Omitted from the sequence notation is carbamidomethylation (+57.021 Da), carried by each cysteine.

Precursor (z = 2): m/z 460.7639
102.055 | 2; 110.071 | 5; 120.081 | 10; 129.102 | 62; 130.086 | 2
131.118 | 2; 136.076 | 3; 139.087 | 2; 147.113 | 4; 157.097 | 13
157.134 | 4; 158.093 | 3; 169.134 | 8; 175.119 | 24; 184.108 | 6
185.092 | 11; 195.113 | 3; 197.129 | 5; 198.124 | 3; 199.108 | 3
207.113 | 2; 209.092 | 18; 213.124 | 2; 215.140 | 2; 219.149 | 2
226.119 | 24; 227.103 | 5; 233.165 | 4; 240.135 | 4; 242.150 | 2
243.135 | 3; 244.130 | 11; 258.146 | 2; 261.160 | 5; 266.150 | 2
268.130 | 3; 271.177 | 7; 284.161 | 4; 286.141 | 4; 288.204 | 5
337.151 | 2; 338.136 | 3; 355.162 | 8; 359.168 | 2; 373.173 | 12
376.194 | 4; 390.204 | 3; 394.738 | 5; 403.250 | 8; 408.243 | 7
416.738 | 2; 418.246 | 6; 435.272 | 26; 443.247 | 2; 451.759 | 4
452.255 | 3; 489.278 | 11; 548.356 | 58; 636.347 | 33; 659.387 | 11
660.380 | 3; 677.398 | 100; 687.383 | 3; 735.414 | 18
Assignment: N[+0.9840]KEIFLR
Confidence: 0.99
Modified residues: deamidation on N1; Formula: C42H69N11O12; Matched intensity: 57%; Bonds covered: 6 of 6; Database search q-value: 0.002; Precursor neutral mass: 919.513 Da; Stretches of unproven order: none
Fragment assignments: immonium E 102.06, immonium F 120.08, y(1)-NH3+ 158.09, y(1)+ 175.12, int EI-CO 215.14, b(2)-H2O+ 226.12, b(2)-NH3+ 227.10, int IF-CO 233.17, int KE-H2O 240.14, int EI 243.14, b(2)+ 244.13, int KE 258.15, int IF 261.16, y(2)-NH3+ 271.18, y(2)+ 288.20, b(3)-H2O+ 355.16, b(3)+ 373.17, int EIF 390.20, y(6)-NH3++ 394.74, y(6)++ 403.25, y(3)-NH3+ 418.25, y(3)+ 435.27, p-H2O++ 451.76, p-NH3++ 452.26, y(4)+ 548.36, y(5)-H2O+ 659.39, y(5)+ 677.40

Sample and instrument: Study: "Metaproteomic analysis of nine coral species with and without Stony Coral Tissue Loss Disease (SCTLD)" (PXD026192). Experimental condition: organism: Dichocoenia stokesii; material: coral nubbin (tissue with skeleton). Digestion protease: trypsin. The instrument in this experiment was Orbitrap Fusion Lumos.